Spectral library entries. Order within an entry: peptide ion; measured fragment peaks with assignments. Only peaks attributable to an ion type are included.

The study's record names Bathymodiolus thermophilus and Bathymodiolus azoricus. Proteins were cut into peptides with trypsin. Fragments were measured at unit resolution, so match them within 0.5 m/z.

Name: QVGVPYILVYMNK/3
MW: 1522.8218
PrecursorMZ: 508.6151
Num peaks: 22
379.25 151 b7 2+
384.25 236 b4 or y6 2+
392.28 165 y3
426.75 113 b8-H2O 2+
435.72 450 b8 2+
440.78 48 y7 2+
476.27 185 b9-H2O 2+
481.35 47 b5
485.31 999 b9 2+
555.31 659 y4
556.21 36 y4 M+1
566.96 259 b10 2+
570.91 257 y9 2+
632.33 95 b11 2+
644.30 233 b6
645.40 31 b6 M+1
654.37 455 y5
655.46 68 y5 M+1
757.34 399 b7
767.37 276 y6
870.33 148 b8
969.61 45 b9
Estimated confidence: 0.99

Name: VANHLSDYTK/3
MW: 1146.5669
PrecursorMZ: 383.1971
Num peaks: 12
171.14 34 b2
369.38 37 b7 2+
411.37 30 y3
422.19 32 b4
480.61 111 y8-H2O 2+ or y8-NH3 2+
489.55 650 y8 2+
516.20 180 y9-NH3 2+ or y9-H2O 2+
525.01 999 y9 2+
526.27 41 y4
613.36 49 y5
614.37 16 y5 M+1
726.44 20 y6
Estimated confidence: 0.99

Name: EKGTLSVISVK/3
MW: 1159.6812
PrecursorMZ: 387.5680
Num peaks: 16
223.85 321 y4 2+
273.30 416 y5 2+
299.79 469 b6-H2O 2+
316.87 492 y6 2+
333.27 329 y3
349.32 461 b7-H2O 2+
381.77 774 prec-H2O 3+
406.04 318 b8-H2O 2+
446.35 999 y4
447.43 109 y4 M+1
529.42 98 b5
545.46 450 y5
546.44 76 y5 M+1
616.38 98 b6
632.52 143 y6
715.49 93 b7
Estimated confidence: 0.99

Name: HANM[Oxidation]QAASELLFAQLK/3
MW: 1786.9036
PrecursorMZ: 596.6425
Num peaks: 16
388.27 53 y3
459.34 78 y4
460.50 28 y4 M+1
535.27 161 b10 2+
583.08 184 b11-H2O 2+
587.14 999 y11-H2O 2+
589.41 54 y5-NH3
606.44 125 y5
665.39 135 b12 2+
669.32 21 b6
700.82 161 b13 2+
719.54 85 y6
764.89 53 b14 2+
821.61 116 b15 2+
832.62 30 y7
956.38 76 b9
Estimated confidence: 0.99